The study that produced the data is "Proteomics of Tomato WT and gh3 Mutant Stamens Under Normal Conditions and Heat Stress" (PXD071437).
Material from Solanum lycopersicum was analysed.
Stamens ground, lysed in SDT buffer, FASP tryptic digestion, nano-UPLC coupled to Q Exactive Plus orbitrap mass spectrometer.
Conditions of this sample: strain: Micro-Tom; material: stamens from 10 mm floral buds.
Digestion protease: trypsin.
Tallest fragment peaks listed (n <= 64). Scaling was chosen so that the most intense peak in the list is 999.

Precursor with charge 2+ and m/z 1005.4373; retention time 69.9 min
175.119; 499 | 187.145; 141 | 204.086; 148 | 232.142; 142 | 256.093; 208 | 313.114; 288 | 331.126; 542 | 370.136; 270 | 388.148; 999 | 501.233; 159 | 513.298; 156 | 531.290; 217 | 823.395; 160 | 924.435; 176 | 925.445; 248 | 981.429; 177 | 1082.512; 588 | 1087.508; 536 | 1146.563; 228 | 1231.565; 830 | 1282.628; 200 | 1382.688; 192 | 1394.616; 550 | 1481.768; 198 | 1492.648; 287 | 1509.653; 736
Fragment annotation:
mz,ion
175.12,y1+
531.29,y4+
823.40,y6+
924.44,y7+
1087.51,y8+
1231.57,y10+
1394.62,y11+
1509.65,y12+
331.13,b4+
388.15,b5+
501.23,b6+
256.09,b3-H2O+
313.11,b4-H2O+
370.14,b5-H2O+
Putative peptide: [Acetyl]-GSSGGIDYGSYTYENLER
How sure: firm
Modifications: acetylation on the N-terminus
Chemical formula: C86H124N22O34
Calculated mass: 2008.8650 Da
Precursor mass error: -2.5 ppm
Backbone bonds with an ion: 10 of 17
Source protein: GDP-mannose 3',5'-epimerase (GME1, C6K2K9)
Observed mass: 2008.860 Da
Residues the ladder does not order: G1-G4, G9-S10, Y13-E14, N15-E17